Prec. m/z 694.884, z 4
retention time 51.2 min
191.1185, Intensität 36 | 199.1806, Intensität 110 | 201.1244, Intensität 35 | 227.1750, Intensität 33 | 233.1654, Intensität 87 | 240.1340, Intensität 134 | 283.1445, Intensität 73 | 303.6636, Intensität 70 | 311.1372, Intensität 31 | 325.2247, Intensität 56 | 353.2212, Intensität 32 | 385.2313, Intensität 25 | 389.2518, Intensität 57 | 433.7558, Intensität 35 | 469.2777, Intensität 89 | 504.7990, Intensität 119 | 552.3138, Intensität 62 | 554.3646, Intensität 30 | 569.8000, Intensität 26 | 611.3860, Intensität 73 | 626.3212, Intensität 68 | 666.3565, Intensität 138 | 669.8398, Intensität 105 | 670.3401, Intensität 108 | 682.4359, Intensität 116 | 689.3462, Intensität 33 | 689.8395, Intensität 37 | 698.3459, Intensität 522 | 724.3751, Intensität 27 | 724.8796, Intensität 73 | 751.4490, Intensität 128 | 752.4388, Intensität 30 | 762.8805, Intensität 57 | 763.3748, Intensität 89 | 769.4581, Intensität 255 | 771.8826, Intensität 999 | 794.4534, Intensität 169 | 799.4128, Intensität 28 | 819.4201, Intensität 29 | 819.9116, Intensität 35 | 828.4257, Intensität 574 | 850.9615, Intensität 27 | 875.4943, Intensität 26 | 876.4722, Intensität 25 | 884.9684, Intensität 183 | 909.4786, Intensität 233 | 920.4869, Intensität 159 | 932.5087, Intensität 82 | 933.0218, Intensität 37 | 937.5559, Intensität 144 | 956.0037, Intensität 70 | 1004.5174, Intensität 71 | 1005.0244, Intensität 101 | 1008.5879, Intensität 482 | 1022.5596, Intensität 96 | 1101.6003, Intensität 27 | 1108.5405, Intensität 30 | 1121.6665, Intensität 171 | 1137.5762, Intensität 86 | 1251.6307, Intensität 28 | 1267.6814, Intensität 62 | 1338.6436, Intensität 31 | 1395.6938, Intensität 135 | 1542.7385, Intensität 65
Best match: KLAGALGASPAAILFGSNDLDKNYTLR [99%]
Mods: none
Monoisotopic mass: 2775.4919 Da
Matched intensity: 88%
Bond coverage: 19 of 26
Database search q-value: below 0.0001
From protein: Outer-membrane lipoprotein carrier protein (lolA, A0AA40REZ4)
Order not fixed by the main ion series: K1-L6, T25-R27
Fragment annotation: internal-IL-CO 199.1806 | internal-IL 227.1750 | internal-PAA 240.1340 | b4-NH3+ 353.2212 | b9++ 385.2313 | y3+ 389.2518 | b10++ 433.7558 | b11++ 469.2777 | b12++ 504.7990 | y4+ 552.3138 | b6+ 554.3646 | b7+ 611.3860 | y10++ 626.3212 | y5+ 666.3565 | y11++ 669.8398 | y11++ isotope 670.3401 | b8+ 682.4359 | y12-H2O++ 689.3462 | y12-NH3++ 689.8395 | y12++ 698.3459 | b9-H2O+ 751.4490 | b9-NH3+ 752.4388 | y13-H2O++ 762.8805 | y13-NH3++ 763.3748 | b9+ 769.4581 | y13++ 771.8826 | y6+ 794.4534 | y14-H2O++ 819.4201 | y14-NH3++ 819.9116 | y14++ 828.4257 | y15++ 884.9684 | y7+ 909.4786 | y16++ 920.4869 | b11+ 937.5559 | y17++ 956.0037 | y18++ 1004.5174 | y18++ isotope 1005.0244 | b12+ 1008.5879 | y8+ 1022.5596 | b13+ 1121.6665 | y9+ 1137.5762 | y10+ 1251.6307 | y11+ 1338.6436 | y12+ 1395.6938 | y13+ 1542.7385

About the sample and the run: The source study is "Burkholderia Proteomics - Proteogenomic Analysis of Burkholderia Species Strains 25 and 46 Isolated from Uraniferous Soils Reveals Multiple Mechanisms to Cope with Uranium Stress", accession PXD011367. Sample from Burkholderia sp. H5.7(2011). Sample conditions: strain: SRS-46; genome: SAMN08567954; material: cells; treatment: untreated (no uranium); dose: 0 µM uranium; time: 1 day; medium: 4 M medium with 0.04% yeast extract. Proteins were cut into peptides with trypsin. The instrument was Q Exactive.